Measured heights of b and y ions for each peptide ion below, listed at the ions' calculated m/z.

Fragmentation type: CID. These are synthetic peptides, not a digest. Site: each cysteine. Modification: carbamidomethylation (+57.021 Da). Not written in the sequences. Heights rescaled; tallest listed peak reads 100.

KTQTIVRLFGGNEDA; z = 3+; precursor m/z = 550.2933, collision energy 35
205.082 ... 9 [y2]
230.132 ... 1 [b4(2+)]
230.150 ... 1 [b2]
286.674 ... 1 [b5(2+)]
334.124 ... 1 [y3]
336.208 ... 1 [b6(2+)]
358.208 ... 2 [b3]
414.259 ... 13 [b7(2+)]
448.167 ... 2 [y4]
459.256 ... 1 [b4]
470.801 ... 14 [b8(2+)]
489.736 ... 1 [y9(2+)]
505.189 ... 10 [y5]
539.270 ... 9 [y10(2+)]
544.335 ... 1 [b9(2+)]
562.210 ... 6 [y6]
572.846 ... 17 [b10(2+)]
601.356 ... 9 [b11(2+)]
646.336 ... 1 [y12(2+)]
658.378 ... 19 [b12(2+)]
671.409 ... 1 [b6]
709.279 ... 2 [y7]
710.365 ... 1 [y13(2+)]
722.899 ... 65 [b13(2+)]
760.889 ... 1 [y14(2+)]
780.412 ... 100 [b14(2+)]
822.363 ... 2 [y8]
827.510 ... 1 [b7]
940.594 ... 1 [b8]
978.464 ... 1 [y9]
1077.532 ... 1 [y10]
1087.662 ... 1 [b9]

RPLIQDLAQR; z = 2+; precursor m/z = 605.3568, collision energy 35
175.119 ... 2 [y1]
254.161 ... 4 [b2]
303.178 ... 1 [y2]
362.211 ... 1 [b6(2+)]
367.245 ... 2 [b3]
374.215 ... 2 [y3]
422.238 ... 2 [y7(2+)]
454.272 ... 2 [b8(2+)]
480.329 ... 3 [b4]
487.299 ... 100 [y4]
518.301 ... 1 [b9(2+)]
527.306 ... 3 [y9(2+)]
608.388 ... 1 [b5]
723.415 ... 96 [b6]
730.384 ... 3 [y6]
836.499 ... 8 [b7]
843.468 ... 4 [y7]
907.536 ... 11 [b8]
956.552 ... 8 [y8]
1035.595 ... 12 [b9]
1053.605 ... 27 [y9]

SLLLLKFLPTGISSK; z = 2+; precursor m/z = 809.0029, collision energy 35
234.145 ... 1 [y2]
314.207 ... 25 [b3]
321.177 ... 6 [y3]
345.195 ... 2 [y7(2+)]
408.273 ... 4 [b7(2+)]
427.292 ... 22 [b4]
434.261 ... 3 [y4]
475.271 ... 3 [y9(2+)]
491.282 ... 7 [y5]
513.341 ... 3 [b9(2+)]
539.319 ... 8 [y10(2+)]
540.376 ... 23 [b5]
592.330 ... 6 [y6]
592.376 ... 6 [b11(2+)]
595.861 ... 8 [y11(2+)]
652.403 ... 16 [y12(2+)]
668.471 ... 7 [b6]
689.383 ... 85 [y7]
692.434 ... 9 [b13(2+)]
708.945 ... 24 [y13(2+)]
735.950 ... 17 [b14(2+)]
765.487 ... 31 [y14(2+)]
802.467 ... 23 [y8]
815.539 ... 18 [b7]
928.623 ... 44 [b8]
949.535 ... 100 [y9]
1025.676 ... 5 [b9]
1077.630 ... 77 [y10]
1126.723 ... 3 [b10]
1183.745 ... 3 [b11]
1190.714 ... 28 [y11]
1296.829 ... 12 [b12]
1303.798 ... 7 [y12]
1383.861 ... 2 [b13]
1416.882 ... 2 [y13]
1470.893 ... 23 [b14]
1529.967 ... 1 [y14]

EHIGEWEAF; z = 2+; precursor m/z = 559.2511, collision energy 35
166.086 ... 27 [y1]
219.111 ... 1 [b4(2+)]
237.123 ... 26 [y2]
267.109 ... 4 [b2]
283.632 ... 1 [b5(2+)]
366.166 ... 7 [y3]
376.672 ... 6 [b6(2+)]
380.193 ... 4 [b3]
437.214 ... 3 [b4]
441.193 ... 8 [b7(2+)]
476.712 ... 100 [b8(2+)]
552.245 ... 8 [y4]
566.257 ... 6 [b5]
681.288 ... 1 [y5]
738.309 ... 1 [y6]
752.336 ... 17 [b6]
851.393 ... 4 [y7]
881.379 ... 41 [b7]
952.416 ... 92 [b8]
988.452 ... 1 [y8]

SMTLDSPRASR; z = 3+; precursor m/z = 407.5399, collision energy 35
167.098 ... 1 [y3(2+)]
175.119 ... 1 [y1]
219.080 ... 11 [b2]
245.148 ... 1 [y4(2+)]
262.151 ... 1 [y2]
293.675 ... 1 [y5(2+)]
320.127 ... 2 [b3]
333.188 ... 1 [y3]
337.191 ... 4 [y6(2+)]
394.704 ... 4 [y7(2+)]
433.212 ... 1 [b4]
451.246 ... 7 [y8(2+)]
489.289 ... 1 [y4]
501.770 ... 100 [y9(2+)]
523.750 ... 1 [b10(2+)]
548.238 ... 1 [b5]
567.290 ... 1 [y10(2+)]
586.342 ... 1 [y5]
635.271 ... 1 [b6]
673.374 ... 1 [y6]

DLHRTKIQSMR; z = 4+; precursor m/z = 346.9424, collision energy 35
153.583 ... 1 [y2(2+)]
175.119 ... 4 [y1]
197.099 ... 1 [y3(2+)]
208.447 ... 1 [b5(3+)]
229.118 ... 3 [b2]
251.145 ... 1 [b6(3+)]
261.129 ... 1 [y4(2+)]
261.643 ... 1 [b4(2+)]
288.497 ... 2 [y7(3+)]
306.159 ... 2 [y2]
312.167 ... 2 [b5(2+)]
331.526 ... 7 [b8(3+)]
340.531 ... 8 [y8(3+)]
360.537 ... 1 [b9(3+)]
366.177 ... 2 [b3]
376.214 ... 2 [b6(2+)]
381.718 ... 2 [y6(2+)]
386.217 ... 100 [y9(3+)]
393.191 ... 7 [y3]
423.912 ... 10 [y10(3+)]
432.242 ... 5 [y7(2+)]
432.756 ... 3 [b7(2+)]
510.293 ... 1 [y8(2+)]
521.250 ... 2 [y4]
522.278 ... 1 [b4]
540.301 ... 1 [b9(2+)]
578.822 ... 1 [y9(2+)]
605.822 ... 1 [b10(2+)]
623.326 ... 1 [b5]
634.334 ... 1 [y5]
635.364 ... 1 [y10(2+)]
751.421 ... 1 [b6]
762.429 ... 1 [y6]
864.505 ... 1 [b7]

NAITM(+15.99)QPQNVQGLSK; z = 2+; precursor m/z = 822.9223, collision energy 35
234.145 ... 2 [y2]
299.171 ... 8 [b3]
347.229 ... 2 [y3]
400.219 ... 4 [b4]
404.250 ... 15 [y4]
437.243 ... 1 [y8(2+)]
485.769 ... 1 [y9(2+)]
532.309 ... 17 [y5]
547.254 ... 7 [b5]
549.799 ... 1 [y10(2+)]
623.316 ... 4 [y11(2+)]
631.377 ... 8 [y6]
673.840 ... 31 [y12(2+)]
675.313 ... 24 [b6]
730.382 ... 28 [y13(2+)]
745.420 ... 12 [y7]
765.901 ... 5 [y14(2+)]
772.366 ... 1 [b7]
873.479 ... 2 [y8]
900.424 ... 5 [b8]
970.532 ... 100 [y9]
1014.467 ... 4 [b9]
1098.590 ... 24 [y10]
1113.536 ... 16 [b10]
1241.594 ... 11 [b11]
1245.626 ... 13 [y11]
1298.616 ... 2 [b12]
1346.673 ... 32 [y12]
1411.700 ... 14 [b13]
1459.757 ... 1 [y13]
1498.732 ... 3 [b14]

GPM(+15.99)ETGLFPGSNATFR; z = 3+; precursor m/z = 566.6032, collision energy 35
175.119 ... 1 [y1]
212.121 ... 1 [y3(2+)]
302.117 ... 1 [b3]
322.187 ... 1 [y2]
348.177 ... 1 [y6(2+)]
376.688 ... 1 [y7(2+)]
423.235 ... 3 [y3]
425.214 ... 100 [y8(2+)]
431.159 ... 2 [b4]
494.272 ... 4 [y4]
498.749 ... 21 [y9(2+)]
532.207 ... 7 [b5]
555.291 ... 24 [y10(2+)]
583.801 ... 3 [y11(2+)]
589.229 ... 2 [b6]
608.315 ... 3 [y5]
634.325 ... 2 [y12(2+)]
695.347 ... 3 [y6]
698.846 ... 7 [y13(2+)]
702.313 ... 32 [b7]
752.369 ... 2 [y7]
772.364 ... 1 [y14(2+)]
820.891 ... 1 [y15(2+)]
849.381 ... 75 [b8]
849.421 ... 75 [y8]
946.434 ... 1 [b9]
996.490 ... 1 [y9]
1003.455 ... 1 [b10]
1090.487 ... 1 [b11]
1204.530 ... 1 [b12]

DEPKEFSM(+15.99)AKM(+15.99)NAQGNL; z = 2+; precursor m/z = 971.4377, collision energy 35
303.166 ... 1 [y3]
342.130 ... 1 [b3]
431.225 ... 3 [y4]
446.221 ... 1 [y8(2+)]
470.225 ... 1 [b4]
481.740 ... 1 [y9(2+)]
502.262 ... 8 [y5]
526.224 ... 1 [b9(2+)]
555.258 ... 1 [y10(2+)]
590.271 ... 2 [b10(2+)]
598.774 ... 1 [y11(2+)]
599.267 ... 7 [b5]
616.305 ... 2 [y6]
663.789 ... 1 [b11(2+)]
672.308 ... 2 [y12(2+)]
720.810 ... 1 [b12(2+)]
746.336 ... 7 [b6]
756.329 ... 2 [b13(2+)]
763.340 ... 4 [y7]
800.877 ... 5 [y14(2+)]
820.358 ... 9 [b14(2+)]
833.368 ... 3 [b7]
849.403 ... 100 [y15(2+)]
891.435 ... 8 [y8]
905.890 ... 28 [b16(2+)]
913.924 ... 35 [y16(2+)]
962.472 ... 15 [y9]
980.403 ... 1 [b8]
1051.440 ... 4 [b9]
1109.508 ... 3 [y10]
1179.535 ... 8 [b10]
1196.540 ... 10 [y11]
1326.570 ... 3 [b11]
1343.608 ... 7 [y12]
1440.613 ... 3 [b12]
1472.651 ... 4 [y13]
1511.651 ... 4 [b13]
1600.746 ... 1 [y14]
1639.709 ... 1 [b14]
1697.799 ... 1 [y15]